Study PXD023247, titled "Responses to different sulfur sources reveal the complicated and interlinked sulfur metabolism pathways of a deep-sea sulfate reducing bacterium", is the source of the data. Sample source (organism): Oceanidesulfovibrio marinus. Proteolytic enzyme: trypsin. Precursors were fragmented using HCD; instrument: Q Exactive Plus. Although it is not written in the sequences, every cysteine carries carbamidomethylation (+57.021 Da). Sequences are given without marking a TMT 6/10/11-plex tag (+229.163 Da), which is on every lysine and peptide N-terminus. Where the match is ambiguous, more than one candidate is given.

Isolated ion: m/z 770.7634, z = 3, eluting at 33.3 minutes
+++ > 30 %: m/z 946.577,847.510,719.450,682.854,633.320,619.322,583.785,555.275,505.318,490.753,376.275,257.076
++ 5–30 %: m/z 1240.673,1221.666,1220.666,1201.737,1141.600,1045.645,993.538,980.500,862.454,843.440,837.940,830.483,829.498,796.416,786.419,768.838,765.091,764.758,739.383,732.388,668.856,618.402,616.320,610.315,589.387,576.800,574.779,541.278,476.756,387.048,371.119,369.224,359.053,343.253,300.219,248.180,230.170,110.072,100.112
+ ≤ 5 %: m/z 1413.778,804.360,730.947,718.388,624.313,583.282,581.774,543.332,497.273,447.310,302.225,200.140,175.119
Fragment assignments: y1 +K = 376.28, y2 +E = 505.32, y3 +L = 618.40, y4 +T = 719.45, y5 +Q = 847.51, y6 +V = 946.58, y7 +V = 1045.65, y9 +GV = 1201.74, b1 +I = 343.25, b3 +AE = 543.33, b5 +QD = 786.42, b6 +G = 843.44, b7 +H = 980.50, b7^2 = 490.75, b8^2 +E = 555.28, b9^2 +G = 583.79, b10^2 +V = 633.32, b11^2 +V = 682.85, b12^2 +V = 732.39, b13^2 +Q = 796.42, y5-H2O = 829.50, y5-NH3 = 830.48, b9-H2O^2 = 574.78, b10-H2O^2 = 624.31, b14-H2O^2 = 837.94, prec-H2O^3 = 764.76, prec-NH3^3 = 765.09, H immonium = 110.07, cleaved tag = 230.17
Best candidate: IAEQDGHEGVVVQTLEK
Estimated probability: 99%
PTMs: only the fixed ones | Calculated monoisotopic mass: 2309.2633 Da | Share of listed intensity explained: 64% | Residues whose order the peaks leave open: A2-E3, Q4-D5